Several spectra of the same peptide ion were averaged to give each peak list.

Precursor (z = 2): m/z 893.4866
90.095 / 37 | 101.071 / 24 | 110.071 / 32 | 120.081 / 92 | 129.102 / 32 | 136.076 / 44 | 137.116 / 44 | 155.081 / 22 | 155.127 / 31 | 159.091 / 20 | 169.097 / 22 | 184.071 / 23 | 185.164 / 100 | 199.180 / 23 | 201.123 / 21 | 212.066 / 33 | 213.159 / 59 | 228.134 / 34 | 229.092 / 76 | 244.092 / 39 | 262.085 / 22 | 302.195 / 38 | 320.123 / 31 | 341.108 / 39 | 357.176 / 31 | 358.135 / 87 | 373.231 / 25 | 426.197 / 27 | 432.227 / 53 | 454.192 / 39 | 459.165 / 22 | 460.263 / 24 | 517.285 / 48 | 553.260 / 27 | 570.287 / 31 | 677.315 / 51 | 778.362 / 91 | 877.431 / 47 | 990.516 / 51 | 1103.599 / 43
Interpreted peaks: y(1) at 155.13, y(2) at 302.20, y(3) at 373.23, y(4) at 460.26, y(5) at 517.29, y(6) at 677.32, y(7) at 778.36, y(8) at 877.43, y(9) at 990.52, y(10) at 1103.60, b(2) at 213.16, b(5) at 570.29, y(1)-18 at 137.12, b(5)-17 at 553.26, a(2) at 185.16, int(VT) at 201.12, int(LN) at 228.13, int(NN) at 229.09, int(NE) at 244.09, int(TC[Carbamidomethyl]) at 262.09, int(NEI) at 357.18, int(NNE) at 358.14, F immonium at 120.08
Proposed sequence: VLNNEIILVTC[Carbamidomethyl]GSAFK[Label:13C(6)15N(2)]
Match confidence: 0.99
Alternatives: nothing close
Modifications: carbamidomethylation on C11 and a heavy SILAC label on K16 | Protein: Elongation factor G (fusA, P0A6M8) | Position in protein: 256-271 | Organism: Escherichia coli | Order not fixed by the main ion series: V1-L2, N3-E5

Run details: Species: Escherichia coli. Fragmented using HCD.